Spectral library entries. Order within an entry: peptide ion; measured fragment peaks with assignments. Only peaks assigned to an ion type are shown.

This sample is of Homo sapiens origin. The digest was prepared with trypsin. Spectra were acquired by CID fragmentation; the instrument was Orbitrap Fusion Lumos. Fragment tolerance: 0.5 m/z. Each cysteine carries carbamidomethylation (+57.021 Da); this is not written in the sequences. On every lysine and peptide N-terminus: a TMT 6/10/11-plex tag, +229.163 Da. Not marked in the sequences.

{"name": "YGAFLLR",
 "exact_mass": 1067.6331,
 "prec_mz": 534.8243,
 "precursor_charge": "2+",
 "moz": [175.1, 271.1, 288.2, 365.2, 384.2, 393.2, 401.2, 450.2, 493.3, 521.3, 525.8, 548.4, 619.4, 640.3, 668.4, 676.4, 677.4, 753.4, 781.5, 782.4, 866.5, 894.5, 895.5],
 "abundance": [23.32, 12.65, 3.13, 7.82, 5.67, 12.96, 2.02, 5.29, 2.35, 14.55, 25.17, 4.49, 5.75, 3.76, 53.37, 36.21, 1.91, 5.60, 100.00, 4.40, 5.14, 71.39, 3.62],
 "assignment": ["y(1)", "y(2)-NH3", "y(2)", "a(1)", "y(3)-NH3", "b(1)", "y(3)", "b(2)", "a(3)", "b(3)", "precursor-H2O(2+)", "y(4)", "y(5)", "a(4)", "b(4)", "y(6)", "y(6) 13C", "a(5)", "b(5)", "b(5) 13C", "a(6)", "b(6)", "b(6) 13C"]}
ID confidence: 0.99

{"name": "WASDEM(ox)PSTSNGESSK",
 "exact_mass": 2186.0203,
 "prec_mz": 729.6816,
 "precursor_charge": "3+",
 "moz": [376.3, 463.3, 487.2, 550.4, 551.3, 575.4, 611.9, 616.8, 625.8, 660.3, 679.4, 685.5, 736.4, 754.8, 810.5, 818.4, 819.5, 850.5, 862.9, 897.4, 906.5, 920.4, 937.5, 965.4, 966.4, 1149.5, 1222.6, 1250.6, 1337.5],
 "abundance": [17.79, 25.85, 7.50, 63.43, 4.57, 6.70, 63.72, 16.99, 3.76, 11.85, 9.67, 7.76, 12.26, 12.40, 17.14, 11.49, 24.52, 9.91, 11.74, 9.86, 7.91, 6.82, 12.50, 100.00, 16.42, 6.87, 6.13, 11.69, 3.70],
 "assignment": ["y(1)", "y(2)", "b(2)", "y(3)", "y(3) 13C", "b(8)(2+)", "y(10)(2+)", "b(9)-H2O(2+)", "b(9)(2+)", "b(10)-H2O(2+)", "y(4)", "y(11)(2+)", "y(5)", "b(12)(2+)", "b(13)-H2O(2+)", "b(5)", "b(13)(2+)", "y(6)", "b(14)(2+)", "b(15)-H2O(2+)", "b(15)(2+)", "y(7)-NH3", "y(7)", "b(6)", "b(6) 13C", "b(8)", "y(10)", "b(9)", "b(10)"]}
ID confidence: 0.99